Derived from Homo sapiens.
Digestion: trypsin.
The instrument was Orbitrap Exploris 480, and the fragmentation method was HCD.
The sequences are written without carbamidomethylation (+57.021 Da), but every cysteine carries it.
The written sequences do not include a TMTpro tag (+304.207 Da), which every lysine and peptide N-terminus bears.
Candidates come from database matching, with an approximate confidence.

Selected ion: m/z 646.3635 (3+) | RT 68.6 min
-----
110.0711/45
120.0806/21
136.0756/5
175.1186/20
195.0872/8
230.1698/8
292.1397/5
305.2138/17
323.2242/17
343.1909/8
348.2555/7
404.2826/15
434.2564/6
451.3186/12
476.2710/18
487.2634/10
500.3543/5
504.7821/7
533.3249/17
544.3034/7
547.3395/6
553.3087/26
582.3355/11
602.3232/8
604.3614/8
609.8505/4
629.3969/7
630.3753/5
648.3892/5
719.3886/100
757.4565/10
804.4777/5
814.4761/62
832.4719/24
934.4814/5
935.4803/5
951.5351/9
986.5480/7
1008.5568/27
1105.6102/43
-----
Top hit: VEADIPGHGQEVLIR
Match probability: 0.99
Formula: C79[13C]7H142N22[15N]2O26
Matched intensity: 78%
Cleavages seen: 12 of 14
Protein's organism: Homo sapiens
Neutral mass: 1936.069 Da
Stretches of unproven order: V12-I14
What each peak is:
-----
110.0711/45 imm(H)
120.0806/21 unassigned
136.0756/5 unassigned
175.1186/20 y1+
195.0872/8 int GH
230.1698/8 unassigned
292.1397/5 int PGH
305.2138/17 whole tag
323.2242/17 unassigned
343.1909/8 unassigned
348.2555/7 unassigned
404.2826/15 b1+
434.2564/6 unassigned
451.3186/12 unassigned
476.2710/18 y8++
487.2634/10 unassigned
500.3543/5 y4+
504.7821/7 y9++
533.3249/17 b2+
544.3034/7 y10-H2O++
547.3395/6 unassigned
553.3087/26 y10++
582.3355/11 unassigned
602.3232/8 unassigned
604.3614/8 b3+
609.8505/4 y11++
629.3969/7 y5+
630.3753/5 unassigned
648.3892/5 unassigned
719.3886/100 b4+
757.4565/10 y6+
804.4777/5 a5+
814.4761/62 y7+
832.4719/24 b5+
934.4814/5 unassigned
935.4803/5 unassigned
951.5351/9 y8+
986.5480/7 b7+
1008.5568/27 y9+
1105.6102/43 y10+
-----